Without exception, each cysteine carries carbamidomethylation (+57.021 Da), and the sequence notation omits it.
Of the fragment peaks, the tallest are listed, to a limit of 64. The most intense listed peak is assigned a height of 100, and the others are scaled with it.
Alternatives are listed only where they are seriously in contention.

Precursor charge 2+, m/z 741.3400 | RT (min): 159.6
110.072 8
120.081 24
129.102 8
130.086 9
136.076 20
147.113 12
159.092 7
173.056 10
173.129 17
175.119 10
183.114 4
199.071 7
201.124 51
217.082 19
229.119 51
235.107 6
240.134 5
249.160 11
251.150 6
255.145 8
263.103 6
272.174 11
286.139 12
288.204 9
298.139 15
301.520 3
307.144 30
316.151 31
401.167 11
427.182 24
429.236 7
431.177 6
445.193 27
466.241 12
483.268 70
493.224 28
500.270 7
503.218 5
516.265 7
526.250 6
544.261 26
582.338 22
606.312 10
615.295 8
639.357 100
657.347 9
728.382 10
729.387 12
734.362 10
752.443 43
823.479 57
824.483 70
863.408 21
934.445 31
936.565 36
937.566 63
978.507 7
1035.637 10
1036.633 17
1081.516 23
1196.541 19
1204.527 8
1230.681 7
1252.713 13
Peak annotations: 147.113: y1 +K, 307.144: y2 +C, 493.224: y3 +W, 606.312: y4 +L, 734.362: y5 +Q, 863.408: y6 +E, 934.445: y7 +A, 1081.516: y8 +F, 1196.541: y9 +D, 173.056: b2 +GD, 286.139: b3 +L, 401.167: b4 +D, 129.102: y1-H2O, 130.086: y1-NH3, 120.081: imm F, 159.092: imm W
Candidate: GDLDFAEQLWCK [confident, 99%]
Mods: only the fixed ones; Precursor mass error: -0.1 ppm; Matched intensity: 21%; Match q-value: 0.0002; Precursor neutral mass: 1480.665 Da; Order not shown by the fragments: G1-D2

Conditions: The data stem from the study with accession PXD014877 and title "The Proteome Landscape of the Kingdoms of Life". Recorded for this sample: organism: Gallus gallus; fraction: high-pH fraction 7. The digesting enzyme was trypsin. Setup: Q Exactive, HCD.